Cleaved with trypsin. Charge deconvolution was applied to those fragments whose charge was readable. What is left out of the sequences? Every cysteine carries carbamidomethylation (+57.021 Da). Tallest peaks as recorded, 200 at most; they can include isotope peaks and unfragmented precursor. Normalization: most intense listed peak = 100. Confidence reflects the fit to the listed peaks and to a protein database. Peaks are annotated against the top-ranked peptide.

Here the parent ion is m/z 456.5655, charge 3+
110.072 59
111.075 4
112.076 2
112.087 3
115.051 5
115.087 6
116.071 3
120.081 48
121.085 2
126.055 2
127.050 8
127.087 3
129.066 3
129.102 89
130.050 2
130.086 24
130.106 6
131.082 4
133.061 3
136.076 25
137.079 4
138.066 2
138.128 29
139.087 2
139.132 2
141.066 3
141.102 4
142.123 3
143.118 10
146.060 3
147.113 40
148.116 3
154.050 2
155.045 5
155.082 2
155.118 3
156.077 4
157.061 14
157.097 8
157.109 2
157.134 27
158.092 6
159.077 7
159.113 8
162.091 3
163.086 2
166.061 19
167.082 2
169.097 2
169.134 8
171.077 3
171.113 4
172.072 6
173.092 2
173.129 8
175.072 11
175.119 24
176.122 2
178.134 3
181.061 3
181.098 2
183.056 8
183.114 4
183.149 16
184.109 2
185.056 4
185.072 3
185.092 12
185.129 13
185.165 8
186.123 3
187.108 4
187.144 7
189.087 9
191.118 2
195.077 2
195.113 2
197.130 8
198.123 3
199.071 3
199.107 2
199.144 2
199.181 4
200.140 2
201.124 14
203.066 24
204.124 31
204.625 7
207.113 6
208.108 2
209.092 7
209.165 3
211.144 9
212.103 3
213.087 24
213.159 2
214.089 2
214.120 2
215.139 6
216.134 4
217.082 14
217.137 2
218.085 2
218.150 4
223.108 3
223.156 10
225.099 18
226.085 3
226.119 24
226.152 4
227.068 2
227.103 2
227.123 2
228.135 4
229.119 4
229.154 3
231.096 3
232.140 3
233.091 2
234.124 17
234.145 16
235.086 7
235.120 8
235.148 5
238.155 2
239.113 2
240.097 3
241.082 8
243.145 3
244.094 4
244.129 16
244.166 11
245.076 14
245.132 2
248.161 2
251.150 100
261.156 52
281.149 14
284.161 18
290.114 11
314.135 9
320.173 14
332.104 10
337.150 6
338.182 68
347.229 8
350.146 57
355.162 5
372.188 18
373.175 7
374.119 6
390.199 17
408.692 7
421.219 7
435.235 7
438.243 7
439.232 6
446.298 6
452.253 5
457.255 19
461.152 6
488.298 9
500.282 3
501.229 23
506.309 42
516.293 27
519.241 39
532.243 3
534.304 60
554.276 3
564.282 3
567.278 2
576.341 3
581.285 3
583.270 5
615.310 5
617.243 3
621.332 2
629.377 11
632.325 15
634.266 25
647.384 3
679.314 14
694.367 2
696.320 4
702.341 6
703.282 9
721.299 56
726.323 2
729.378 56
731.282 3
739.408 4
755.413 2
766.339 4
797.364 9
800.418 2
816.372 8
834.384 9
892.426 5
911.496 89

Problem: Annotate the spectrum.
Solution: 110.07 [imm H], 111.08 [imm H M+1], 129.10 [y1-18], 130.09 [y1-17], 130.11 [y1-18 M+1], 131.08 [y2^2+], 147.11 [y1], 148.12 [y1 M+1], 223.16 [a2], 243.15 [y2-18], 244.13 [y2-17], 245.13 [y2-17 M+1], 251.15 [b2], 261.16 [y2], 284.16 [int(SPV)], 320.17 [b3-18], 338.18 [b3], 372.19 [y3-18], 373.18 [y3-17], 374.12 [int(DEE)], 390.20 [y3], 408.69 [y7-18^2+], 421.22 [int(HSPV)], 435.24 [b4], 461.15 [int(SDEE)], 501.23 [y4-18], 506.31 [a5], 516.29 [b5-18], 519.24 [y4], 534.30 [b5], 617.24 [y5-17], 629.38 [b6-18], 634.27 [y5], 647.38 [b6], 721.30 [y6], 816.37 [y7-18], 834.38 [y7]

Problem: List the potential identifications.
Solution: LHSPVLSDEENK - very strong

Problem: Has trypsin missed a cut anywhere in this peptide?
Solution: No site was missed.